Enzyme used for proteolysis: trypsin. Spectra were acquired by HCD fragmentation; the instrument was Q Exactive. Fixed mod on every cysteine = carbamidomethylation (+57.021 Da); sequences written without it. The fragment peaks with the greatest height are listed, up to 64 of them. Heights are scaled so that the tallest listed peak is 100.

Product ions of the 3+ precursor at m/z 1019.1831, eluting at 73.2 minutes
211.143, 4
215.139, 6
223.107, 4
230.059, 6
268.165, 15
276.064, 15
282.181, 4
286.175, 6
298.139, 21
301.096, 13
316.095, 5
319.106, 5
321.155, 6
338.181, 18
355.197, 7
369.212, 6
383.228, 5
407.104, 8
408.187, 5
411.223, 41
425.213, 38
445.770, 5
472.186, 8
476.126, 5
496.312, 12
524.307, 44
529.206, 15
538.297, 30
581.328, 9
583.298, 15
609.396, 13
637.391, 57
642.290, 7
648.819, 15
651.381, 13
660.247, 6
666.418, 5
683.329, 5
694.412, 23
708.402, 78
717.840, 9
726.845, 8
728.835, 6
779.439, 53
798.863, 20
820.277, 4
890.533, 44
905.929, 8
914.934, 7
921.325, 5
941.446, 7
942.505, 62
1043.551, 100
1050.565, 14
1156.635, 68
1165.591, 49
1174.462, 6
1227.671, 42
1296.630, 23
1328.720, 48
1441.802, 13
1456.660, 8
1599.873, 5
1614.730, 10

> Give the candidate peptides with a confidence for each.
LPAELLGPVCDMCSALTAITYAGILSYR
Probability correct: 0.85
Alternatives: PLAELLGPVCDMCSALTAITYAGILSYR (prob. 0.10)
These differ by one swap of neighbours.

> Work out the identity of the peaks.
| m/z | ion |
|---|---|
| 338.181 | y2 |
| 425.213 | y3 |
| 538.297 | y4 |
| 651.381 | y5 |
| 708.402 | y6 |
| 779.439 | y7 |
| 942.505 | y8 |
| 1043.551 | y9 |
| 1156.635 | y10 |
| 1227.671 | y11 |
| 1328.720 | y12 |
| 1441.802 | y13 |
| 1599.873 | y15 |
| 211.143 | b2 |
| 282.181 | b3 |
| 411.223 | b4 |
| 524.307 | b5 |
| 637.391 | b6 |
| 694.412 | b7 |
| 890.533 | b9 |
| 1050.565 | b10 |
| 1165.591 | b11 |
| 1296.630 | b12 |
| 1456.660 | b13 |
| 1614.730 | b15 |
| 321.155 | y2-NH3 |
| 408.187 | y3-NH3 |
| 383.228 | a4 |
| 496.312 | a5 |
| 609.396 | a6 |
| 666.418 | a7 |
| 215.139 | internal LT |
| 268.165 | internal LGP |
| 276.064 | internal CD |
| 286.175 | internal ALT |
| 298.139 | internal PAE |
| 301.096 | internal CSA-H2O |
| 319.106 | internal CSA |
| 407.104 | internal CDM |
| 472.186 | internal PVCD |
| 581.328 | internal PAELLG |

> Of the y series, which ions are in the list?
y2, y3, y4, y5, y6, y7, y8, y9, y10, y11, y12, y13 and y15.